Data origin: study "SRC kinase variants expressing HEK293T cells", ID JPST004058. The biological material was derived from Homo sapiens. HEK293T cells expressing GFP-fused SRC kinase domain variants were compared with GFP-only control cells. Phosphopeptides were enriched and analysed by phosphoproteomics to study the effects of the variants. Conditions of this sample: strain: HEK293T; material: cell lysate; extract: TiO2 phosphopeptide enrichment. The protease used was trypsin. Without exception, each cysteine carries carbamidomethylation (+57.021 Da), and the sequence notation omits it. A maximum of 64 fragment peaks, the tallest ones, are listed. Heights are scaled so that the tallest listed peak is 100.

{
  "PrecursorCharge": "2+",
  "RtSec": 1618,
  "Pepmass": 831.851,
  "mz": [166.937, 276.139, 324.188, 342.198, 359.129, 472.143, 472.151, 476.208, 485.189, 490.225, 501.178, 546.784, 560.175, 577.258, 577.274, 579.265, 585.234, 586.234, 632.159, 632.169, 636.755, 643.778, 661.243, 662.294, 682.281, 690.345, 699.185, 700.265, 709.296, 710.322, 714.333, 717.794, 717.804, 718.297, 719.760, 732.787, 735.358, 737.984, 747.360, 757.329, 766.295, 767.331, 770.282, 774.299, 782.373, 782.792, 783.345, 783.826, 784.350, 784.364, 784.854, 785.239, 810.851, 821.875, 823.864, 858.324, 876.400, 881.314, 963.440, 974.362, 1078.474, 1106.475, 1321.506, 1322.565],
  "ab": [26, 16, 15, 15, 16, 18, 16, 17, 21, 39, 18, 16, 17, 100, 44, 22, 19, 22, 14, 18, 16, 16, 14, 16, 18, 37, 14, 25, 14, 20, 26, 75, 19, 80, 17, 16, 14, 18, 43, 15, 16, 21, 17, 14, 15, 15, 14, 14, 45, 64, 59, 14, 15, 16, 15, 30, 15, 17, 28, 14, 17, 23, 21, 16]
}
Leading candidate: EVLY[+79.9663]DSEGLSGEER (0.99)
Mods: phosphorylation on Y4; Explained intensity: 38%; Protein match: Splicing factor, arginine/serine-rich 19 (SCAF1, Q9H7N4); Residues: 729-742; Organism: Homo sapiens; Neutral mass: 1661.687 Da; Residues the ladder does not order: G11-R14
Marked peaks:
490.23,y4
577.26,y5
690.35,y6
747.36,y7
876.40,y8
963.44,y9
1078.47,y10
1321.51,y11
661.24,y11++
717.79,y12++
767.33,y13++
342.20,b3
585.23,b4
700.27,b5
324.19,b3-H2O
472.15,internal LY[+79.9663]D
718.30,y12++ M+1